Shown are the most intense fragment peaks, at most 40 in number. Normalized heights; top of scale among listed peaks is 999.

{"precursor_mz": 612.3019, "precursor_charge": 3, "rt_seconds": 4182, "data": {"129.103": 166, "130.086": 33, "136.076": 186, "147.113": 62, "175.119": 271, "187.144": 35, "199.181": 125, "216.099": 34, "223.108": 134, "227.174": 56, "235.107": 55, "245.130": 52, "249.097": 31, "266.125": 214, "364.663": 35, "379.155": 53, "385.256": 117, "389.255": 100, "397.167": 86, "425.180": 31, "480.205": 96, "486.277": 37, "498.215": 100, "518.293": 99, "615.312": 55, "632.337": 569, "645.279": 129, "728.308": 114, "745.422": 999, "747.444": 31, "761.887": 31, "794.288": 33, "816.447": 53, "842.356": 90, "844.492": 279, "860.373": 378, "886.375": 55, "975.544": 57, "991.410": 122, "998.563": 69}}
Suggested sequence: HQMTFTNMVINETLR [99%]
Mods: none
Chemical formula: C78H127N23O24S2
Cleavages seen: 11 of 14
Measured neutral mass: 1833.884 Da
Residues the ladder does not order: H1-Q2, T6-N7, T13-L14
Fragment annotation: 175.119 (y1+); 216.099 (internal TN); 249.097 (b2-NH3+); 266.125 (b2+); 364.663 (b6-H2O++); 379.155 (b3-H2O+); 389.255 (y3+); 397.167 (b3+); 480.205 (b4-H2O+); 498.215 (b4+); 518.293 (y4+); 615.312 (y5-NH3+); 632.337 (y5+); 645.279 (b5+); 745.422 (y6+); 842.356 (b7-H2O+); 844.492 (y7+); 860.373 (b7+); 975.544 (y8+); 991.410 (b8+)

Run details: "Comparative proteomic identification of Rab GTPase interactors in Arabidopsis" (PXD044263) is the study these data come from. Sample origin: Arabidopsis thaliana. Experimental condition: strain: Col-0; material: roots; treatment: naphthyl acetic acid; dose: 5 µM; time: 3 days after treatment (17 days growth); medium: 0.3x Murashige and Skoog, 1% sucrose, liquid; extract: anti-GFP co-immunoprecipitation of crosslinked microsomes. Enzyme used for proteolysis: trypsin. Instrument for these spectra: Q Exactive.